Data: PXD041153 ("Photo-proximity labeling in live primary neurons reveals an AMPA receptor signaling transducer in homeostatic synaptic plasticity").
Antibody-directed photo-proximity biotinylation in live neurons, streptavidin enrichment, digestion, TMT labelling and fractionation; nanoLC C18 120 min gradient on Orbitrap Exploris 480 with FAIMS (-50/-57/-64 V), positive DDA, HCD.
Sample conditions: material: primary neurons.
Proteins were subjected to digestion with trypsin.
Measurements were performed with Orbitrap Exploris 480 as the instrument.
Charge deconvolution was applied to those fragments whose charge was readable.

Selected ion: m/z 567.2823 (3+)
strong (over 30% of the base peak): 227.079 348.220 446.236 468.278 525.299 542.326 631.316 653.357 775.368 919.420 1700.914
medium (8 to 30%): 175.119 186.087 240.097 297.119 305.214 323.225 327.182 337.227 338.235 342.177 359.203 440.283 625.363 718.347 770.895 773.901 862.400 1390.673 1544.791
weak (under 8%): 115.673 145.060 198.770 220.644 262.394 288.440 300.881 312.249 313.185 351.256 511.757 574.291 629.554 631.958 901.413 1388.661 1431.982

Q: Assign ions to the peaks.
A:
mz,ion
175.119,y1
359.203,y3
446.236,y4
574.291,y5
631.316,y6
718.347,y7
775.368,y8
862.400,y9
919.420,y10
468.278,b1
525.299,b2
653.357,b3
342.177,y3-17
901.413,y10-18
440.283,a1
625.363,a3
145.060,int. GS
186.087,int. GQ
305.214,intact tag

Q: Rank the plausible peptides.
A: (tmtpro)-YGQQGSGSGQSPSR
Assignment confidence: firm, 99%